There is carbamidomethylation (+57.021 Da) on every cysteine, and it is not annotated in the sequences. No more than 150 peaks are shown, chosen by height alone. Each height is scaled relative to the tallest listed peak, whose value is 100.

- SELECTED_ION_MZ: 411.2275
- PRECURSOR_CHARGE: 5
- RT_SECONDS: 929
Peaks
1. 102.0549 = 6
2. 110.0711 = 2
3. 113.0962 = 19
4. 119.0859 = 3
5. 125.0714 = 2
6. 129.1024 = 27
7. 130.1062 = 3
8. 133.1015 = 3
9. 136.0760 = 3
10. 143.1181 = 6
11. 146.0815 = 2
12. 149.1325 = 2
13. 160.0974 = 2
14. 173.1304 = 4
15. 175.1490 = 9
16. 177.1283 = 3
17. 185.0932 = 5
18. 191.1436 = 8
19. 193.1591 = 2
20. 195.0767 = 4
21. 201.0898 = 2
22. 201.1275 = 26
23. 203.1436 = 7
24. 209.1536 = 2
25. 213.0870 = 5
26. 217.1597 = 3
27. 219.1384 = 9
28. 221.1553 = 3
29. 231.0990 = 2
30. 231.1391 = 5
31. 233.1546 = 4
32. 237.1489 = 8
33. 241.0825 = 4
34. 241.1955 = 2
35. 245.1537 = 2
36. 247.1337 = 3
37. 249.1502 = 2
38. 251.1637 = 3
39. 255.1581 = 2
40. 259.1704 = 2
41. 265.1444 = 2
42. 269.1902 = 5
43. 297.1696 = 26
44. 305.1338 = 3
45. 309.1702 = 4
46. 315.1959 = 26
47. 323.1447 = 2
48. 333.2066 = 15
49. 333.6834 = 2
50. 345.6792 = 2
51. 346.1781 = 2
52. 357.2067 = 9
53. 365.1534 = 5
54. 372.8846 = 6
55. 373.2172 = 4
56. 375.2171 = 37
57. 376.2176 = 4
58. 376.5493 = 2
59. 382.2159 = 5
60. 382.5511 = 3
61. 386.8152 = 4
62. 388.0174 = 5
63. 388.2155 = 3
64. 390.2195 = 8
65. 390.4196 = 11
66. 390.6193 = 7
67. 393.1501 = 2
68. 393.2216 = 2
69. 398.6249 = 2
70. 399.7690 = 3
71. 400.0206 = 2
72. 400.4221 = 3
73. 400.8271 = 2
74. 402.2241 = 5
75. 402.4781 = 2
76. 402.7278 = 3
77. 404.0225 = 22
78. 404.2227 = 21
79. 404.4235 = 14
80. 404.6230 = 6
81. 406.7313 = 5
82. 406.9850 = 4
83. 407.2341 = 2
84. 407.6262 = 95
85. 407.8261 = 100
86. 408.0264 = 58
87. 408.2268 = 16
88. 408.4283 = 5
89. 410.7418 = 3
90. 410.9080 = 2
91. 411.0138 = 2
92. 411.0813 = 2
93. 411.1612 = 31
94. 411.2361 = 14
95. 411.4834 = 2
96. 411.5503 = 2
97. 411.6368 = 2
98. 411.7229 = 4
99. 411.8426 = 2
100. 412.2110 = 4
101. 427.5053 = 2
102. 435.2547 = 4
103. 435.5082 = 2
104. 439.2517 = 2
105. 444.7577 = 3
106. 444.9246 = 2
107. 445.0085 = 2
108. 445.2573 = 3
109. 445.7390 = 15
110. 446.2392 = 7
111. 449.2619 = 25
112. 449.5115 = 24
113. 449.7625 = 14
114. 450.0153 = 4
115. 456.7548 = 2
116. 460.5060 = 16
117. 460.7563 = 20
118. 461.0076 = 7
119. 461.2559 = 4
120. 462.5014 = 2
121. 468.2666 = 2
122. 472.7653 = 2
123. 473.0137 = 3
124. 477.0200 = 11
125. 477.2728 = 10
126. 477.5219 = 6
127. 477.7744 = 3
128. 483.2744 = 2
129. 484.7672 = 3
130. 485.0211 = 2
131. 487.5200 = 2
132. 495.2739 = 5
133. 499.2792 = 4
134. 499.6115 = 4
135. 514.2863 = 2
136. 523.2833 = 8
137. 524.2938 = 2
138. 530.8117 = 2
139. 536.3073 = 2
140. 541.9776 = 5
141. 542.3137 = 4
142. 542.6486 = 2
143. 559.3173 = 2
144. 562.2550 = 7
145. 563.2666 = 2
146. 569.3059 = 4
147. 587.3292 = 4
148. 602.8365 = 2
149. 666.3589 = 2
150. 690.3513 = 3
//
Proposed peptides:
1. EEGLKYKSKVSLKGNRES (confidence 90%)
PTMs: none
Elemental formula: C88H150N26O30
Calculated mass: 2051.1011 Da
Mass error: +0.0 ppm
Matched intensity: 33%
Bond coverage: 10 of 17
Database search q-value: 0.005
Neutral mass: 2051.101 Da
Ion assignments: y5 at 562.2550, y6 +K at 690.3513, y6^2+ at 345.6792, y7^2+ +L at 402.2241, y8^2+ +S at 445.7390, y9^2+ +V at 495.2739, y10^2+ +K at 559.3173, y11^2+ +S at 602.8365, y12^3+ +K at 444.9246, y13^3+ +Y at 499.2792, y14^3+ +K at 541.9776, b10^3+ at 388.2155, y7-H2O^2+ at 393.2216, b2-H2O at 241.0825, b9-H2O^2+ at 523.2833, a1 at 102.0549, a2 at 231.0990, precursor-H2O^5+ at 407.6262, precursor-NH3^5+ at 407.8261, Y immonium at 136.0760, y7^2+ isotope at 402.7278, precursor-NH3^5+ isotope at 408.0264, precursor-NH3^5+ 2nd isotope at 408.2268, precursor-NH3^5+ 3rd isotope at 408.4283, y8^2+ isotope at 446.2392, y13^3+ isotope at 499.6115, y14^3+ isotope at 542.3137, y14^3+ 2nd isotope at 542.6486

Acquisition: The sample was sourced from Homo sapiens. The sample: genotype: CPE knockout. Protease: none. Run on Orbitrap Exploris 480.